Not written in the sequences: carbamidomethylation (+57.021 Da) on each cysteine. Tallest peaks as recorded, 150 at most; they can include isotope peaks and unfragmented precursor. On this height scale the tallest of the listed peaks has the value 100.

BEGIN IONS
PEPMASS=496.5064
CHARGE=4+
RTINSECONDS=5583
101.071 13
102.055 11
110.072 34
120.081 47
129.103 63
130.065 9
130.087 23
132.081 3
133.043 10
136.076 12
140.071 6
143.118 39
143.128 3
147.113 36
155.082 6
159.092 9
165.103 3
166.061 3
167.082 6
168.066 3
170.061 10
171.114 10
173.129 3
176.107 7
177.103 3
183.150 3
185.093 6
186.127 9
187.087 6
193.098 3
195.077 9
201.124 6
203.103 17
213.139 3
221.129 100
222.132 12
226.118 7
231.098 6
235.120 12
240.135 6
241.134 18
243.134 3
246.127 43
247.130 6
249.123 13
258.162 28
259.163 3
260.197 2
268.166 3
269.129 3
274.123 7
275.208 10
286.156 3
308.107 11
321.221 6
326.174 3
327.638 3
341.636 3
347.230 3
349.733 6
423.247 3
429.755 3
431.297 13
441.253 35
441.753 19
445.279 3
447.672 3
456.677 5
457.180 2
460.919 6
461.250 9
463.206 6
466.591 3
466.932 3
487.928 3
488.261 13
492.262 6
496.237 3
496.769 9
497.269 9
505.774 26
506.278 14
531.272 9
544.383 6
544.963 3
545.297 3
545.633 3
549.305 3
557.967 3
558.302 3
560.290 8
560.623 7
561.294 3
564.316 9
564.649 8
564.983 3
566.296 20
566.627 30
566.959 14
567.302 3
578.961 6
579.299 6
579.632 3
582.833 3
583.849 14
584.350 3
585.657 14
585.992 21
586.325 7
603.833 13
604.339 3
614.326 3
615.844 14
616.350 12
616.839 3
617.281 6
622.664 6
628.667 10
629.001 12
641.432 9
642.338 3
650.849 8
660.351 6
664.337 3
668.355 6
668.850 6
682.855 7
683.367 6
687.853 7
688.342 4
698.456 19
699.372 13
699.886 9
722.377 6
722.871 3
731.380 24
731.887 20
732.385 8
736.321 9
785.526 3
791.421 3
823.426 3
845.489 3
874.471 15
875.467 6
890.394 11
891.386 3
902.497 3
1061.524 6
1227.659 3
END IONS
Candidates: {"TFCIPHGGGGPGM(ox)GPIGVKK": 0.99}
PTMs: oxidation on M13; Error: +5.0 ppm; Share of listed intensity explained: 34%; Bond coverage: 12 of 19; Source protein: Glycine dehydrogenase (decarboxylating), mitochondrial (GLDC, P23378); Protein's organism: Homo sapiens; Observed mass: 1981.996 Da; Residues whose order the peaks leave open: T1-F2, C3-I4, G7-P11, G17-V18
Labelled peaks:
immonium H	110.072
immonium F	120.081
y1-H2O	129.103
y1-NH3	130.087
immonium C(cam)	133.043
y1	147.113
a2	221.129
a2 isotope	222.132
b2	249.123
internal GPI	268.166
y2	275.208
y6^2+	321.221
y7^2+	349.733
y8^2+	423.247
y4	431.297
internal PHGGGG	463.206
y16^3+	487.928
y5	544.383
y18^3+	578.961
y18^3+ isotope	579.299
y18^3+ 2nd isotope	579.632
y14^2+	614.326
y6	641.432
y15^2+	682.855
y7	698.456
y16^2+	731.380
y16^2+ isotope	731.887
y16^2+ 2nd isotope	732.385
y8	845.489
y9	902.497
y14	1227.659

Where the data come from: The sample analysed here came from Homo sapiens. Sample conditions: method: Q Exactive, LC-MS/MS. Proteolysis was carried out with trypsin. Peptide fragmentation: HCD.